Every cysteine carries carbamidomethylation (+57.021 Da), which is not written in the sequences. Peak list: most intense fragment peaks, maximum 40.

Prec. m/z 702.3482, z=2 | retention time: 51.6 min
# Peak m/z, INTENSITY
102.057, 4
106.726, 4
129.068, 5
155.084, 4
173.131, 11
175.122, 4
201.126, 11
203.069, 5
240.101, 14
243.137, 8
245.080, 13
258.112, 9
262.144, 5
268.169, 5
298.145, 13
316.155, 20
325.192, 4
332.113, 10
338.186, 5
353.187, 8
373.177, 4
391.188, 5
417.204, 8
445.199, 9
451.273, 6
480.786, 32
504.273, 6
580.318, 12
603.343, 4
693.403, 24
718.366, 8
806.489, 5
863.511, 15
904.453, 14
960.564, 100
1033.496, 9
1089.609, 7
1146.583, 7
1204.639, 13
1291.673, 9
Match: EQLEWDVIEDK
Confidence: 99%
Precursor mass error: +14.4 ppm
Explained intensity: 21%
Backbone bonds with an ion: 8 of 10
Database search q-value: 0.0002
From protein: ABC transporter ATP-binding protein (BTBSAS_140015, A0A1D2LAS6)
Residues: 567-577
Residues the ladder does not order: E1-Q2, D10-K11
Identified fragments:
mz,ion
102.057,a1
240.101,b2-H2O
258.112,b2
262.144,y2
353.187,b3-H2O
373.177,y3-H2O
391.188,y3
504.273,y4
603.343,y5
718.366,y6
904.453,y7
1033.496,y8
1146.583,y9
Another precursor seems to contribute: LSDEPGIIEIYR, 2+, precursor 702.88. Ions: y1 175.122, b2 201.126, b3 316.155, y2 338.186, b4 445.199, y3 451.273, y4 580.318, y5 693.403, y6 806.489, y7 863.511, y8 960.564, y9 1089.609, y10 1204.639, y11 1291.673

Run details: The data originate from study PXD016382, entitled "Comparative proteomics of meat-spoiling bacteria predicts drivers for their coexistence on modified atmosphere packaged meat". The proteins were cleaved with trypsin. The spectra come from Q Exactive HF-X, and fragmentation was by HCD.